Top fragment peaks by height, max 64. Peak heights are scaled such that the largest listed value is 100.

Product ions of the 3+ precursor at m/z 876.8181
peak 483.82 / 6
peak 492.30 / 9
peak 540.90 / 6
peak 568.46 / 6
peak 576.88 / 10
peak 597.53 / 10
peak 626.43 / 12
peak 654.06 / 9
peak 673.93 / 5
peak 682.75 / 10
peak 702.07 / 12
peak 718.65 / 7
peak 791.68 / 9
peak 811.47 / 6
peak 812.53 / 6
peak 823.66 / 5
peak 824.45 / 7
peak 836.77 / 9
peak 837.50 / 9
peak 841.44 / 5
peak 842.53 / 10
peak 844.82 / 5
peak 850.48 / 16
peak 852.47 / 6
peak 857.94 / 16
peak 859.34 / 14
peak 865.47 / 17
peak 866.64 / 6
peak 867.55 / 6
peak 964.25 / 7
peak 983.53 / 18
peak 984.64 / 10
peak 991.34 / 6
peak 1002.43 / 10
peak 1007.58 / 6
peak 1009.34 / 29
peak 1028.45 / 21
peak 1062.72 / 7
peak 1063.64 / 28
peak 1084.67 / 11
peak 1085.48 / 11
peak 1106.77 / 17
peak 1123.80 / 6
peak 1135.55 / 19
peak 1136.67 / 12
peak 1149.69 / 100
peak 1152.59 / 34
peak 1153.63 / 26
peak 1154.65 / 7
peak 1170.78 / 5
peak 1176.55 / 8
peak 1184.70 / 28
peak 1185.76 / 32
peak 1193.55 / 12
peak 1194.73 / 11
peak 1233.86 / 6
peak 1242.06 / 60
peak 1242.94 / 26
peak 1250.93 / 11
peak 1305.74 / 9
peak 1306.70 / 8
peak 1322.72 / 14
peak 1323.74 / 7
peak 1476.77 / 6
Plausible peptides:
1) NLRLEGQD[Carbamidomethyl]PLLGLPPRVEIEANK (confidence 85%)
Mods: carbamidomethylation on D8 | Molecular formula: C115H194N34O36 | Monoisotopic mass: 2627.4395 Da | Explained intensity: 45% | Bonds covered: 12 of 22 | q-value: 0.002 | Protein: PDZ domain-containing protein 8 (Pdzd8, B9EJ80) | Taxon: Mus musculus | Observed mass: 2627.432 Da
Annotation: 1152.59 (y10+); 576.88 (y10++); 1322.72 (y12+); 718.65 (y13++); 823.66 (y15++); 1002.43 (y18++); 626.43 (b5+); 811.47 (b7+); 983.53 (b8+); 492.30 (b8++); 540.90 (b9++); 1193.55 (b10+); 597.53 (b10++); 654.06 (b11++); 682.75 (b12++); 1476.77 (b13+); 1028.45 (b18++); 1084.67 (b19++); 1184.70 (b21++); 1242.06 (b22++); 1135.55 (y10-NH3+); 1305.74 (y12-NH3+); 1176.55 (b10-NH3+); 984.64 (b8+ M+1); 1136.67 (y10-NH3+ M+1); 1153.63 (y10+ M+1); 1194.73 (b10+ M+1); 1323.74 (y12+ M+1)

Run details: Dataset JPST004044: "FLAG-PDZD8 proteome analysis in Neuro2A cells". The material is from Mus musculus. The study identifies proteins that associate with PDZD8 in mouse neuroblastoma Neuro2A cells. FLAG-PDZD8 complexes were immunopurified from cells stably expressing FLAG-PDZD8 or a control vector, and peptides found in the control were subtracted to define PDZD8 interactors. Sample details: strain: Neuro2A; material: cells; extract: FLAG immunoprecipitate. Protein digestion was performed with trypsin. Note that the instrument was LTQ Orbitrap. Low-resolution MS/MS; allow 0.5 m/z on fragment masses.